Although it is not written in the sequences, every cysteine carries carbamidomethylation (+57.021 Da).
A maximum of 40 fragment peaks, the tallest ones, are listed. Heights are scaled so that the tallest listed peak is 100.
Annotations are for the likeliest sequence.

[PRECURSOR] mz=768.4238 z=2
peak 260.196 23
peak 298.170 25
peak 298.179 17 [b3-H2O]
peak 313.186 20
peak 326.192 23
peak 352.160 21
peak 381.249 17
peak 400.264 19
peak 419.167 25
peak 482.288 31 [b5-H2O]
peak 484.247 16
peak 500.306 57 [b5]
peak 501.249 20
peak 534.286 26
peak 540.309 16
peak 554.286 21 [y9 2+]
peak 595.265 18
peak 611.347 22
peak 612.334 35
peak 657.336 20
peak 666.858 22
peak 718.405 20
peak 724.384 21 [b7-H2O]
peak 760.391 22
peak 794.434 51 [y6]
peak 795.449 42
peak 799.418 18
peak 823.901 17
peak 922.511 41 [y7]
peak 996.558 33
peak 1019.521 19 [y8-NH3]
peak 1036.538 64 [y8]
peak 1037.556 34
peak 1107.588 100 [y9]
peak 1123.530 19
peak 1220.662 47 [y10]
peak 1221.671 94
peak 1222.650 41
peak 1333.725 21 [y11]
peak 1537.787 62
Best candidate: TTLLANQYTLEIR
Estimated probability: 0.99
Modifications: none; Formula: C68H114N18O22; Monoisotopic mass: 1534.8355 Da; Precursor error: -1.6 ppm; Matched intensity: 39%; Measured neutral mass: 1534.833 Da

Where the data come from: Species: Flavobacterium johnsoniae. Sample details: medium: CYE medium. The proteins underwent trypsin digestion. Which instrument? timsTOF Pro.